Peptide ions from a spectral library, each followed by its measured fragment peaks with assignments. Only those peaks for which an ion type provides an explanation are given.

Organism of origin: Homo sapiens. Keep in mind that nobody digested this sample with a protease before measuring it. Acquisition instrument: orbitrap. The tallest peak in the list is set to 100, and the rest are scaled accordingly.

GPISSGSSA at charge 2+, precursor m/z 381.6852
127.09 78 a2
145.06 7 SG internal
147.08 12 SS-CO internal
155.08 100 b2
157.06 12 SS-H2O internal
159.08 22 y2-H2O
175.07 19 SS internal
177.09 56 y2
214.08 20 SSG-H2O internal
232.09 8 SSG internal
240.17 12 a3
250.16 7 b3-H2O
268.17 10 b3
280.17 7 PIS-H2O internal
298.18 10 PIS internal
327.20 6 a4
337.19 9 b4-H2O
355.20 11 b4
424.22 6 b5-H2O
Confidence: 0.90